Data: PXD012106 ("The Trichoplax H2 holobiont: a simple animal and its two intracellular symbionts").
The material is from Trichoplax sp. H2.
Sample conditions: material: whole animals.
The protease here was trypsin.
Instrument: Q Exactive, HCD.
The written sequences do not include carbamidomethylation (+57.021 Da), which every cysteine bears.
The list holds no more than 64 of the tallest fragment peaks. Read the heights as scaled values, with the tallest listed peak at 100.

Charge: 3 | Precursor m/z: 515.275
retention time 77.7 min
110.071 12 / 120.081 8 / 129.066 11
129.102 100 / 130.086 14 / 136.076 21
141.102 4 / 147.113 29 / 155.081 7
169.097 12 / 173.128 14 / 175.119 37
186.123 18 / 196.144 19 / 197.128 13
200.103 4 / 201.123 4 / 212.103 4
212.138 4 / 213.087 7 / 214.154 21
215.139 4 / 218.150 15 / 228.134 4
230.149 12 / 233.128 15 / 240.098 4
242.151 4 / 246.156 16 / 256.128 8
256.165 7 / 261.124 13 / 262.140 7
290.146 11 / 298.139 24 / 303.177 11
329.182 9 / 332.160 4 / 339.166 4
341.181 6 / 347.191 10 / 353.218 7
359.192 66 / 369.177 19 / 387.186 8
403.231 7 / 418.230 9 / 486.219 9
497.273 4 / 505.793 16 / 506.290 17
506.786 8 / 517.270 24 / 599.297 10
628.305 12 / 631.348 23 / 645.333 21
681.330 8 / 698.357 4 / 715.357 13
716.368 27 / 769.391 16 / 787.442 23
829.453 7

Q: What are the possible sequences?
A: TKPGTTELAQNLDR [99%]

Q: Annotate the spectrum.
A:
m/z 175.119: y1
m/z 212.138: b2-H2O
m/z 230.149: b2
m/z 290.146: y2
m/z 403.231: y3
m/z 517.270: y4
m/z 628.305: y5-NH3
m/z 645.333: y5
m/z 698.357: y6-H2O
m/z 715.357: b7
m/z 716.368: y6
m/z 829.453: y7

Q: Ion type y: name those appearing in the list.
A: y1, y2, y3, y4, y5, y6 and y7.

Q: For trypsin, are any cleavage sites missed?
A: Missed cleavages: none.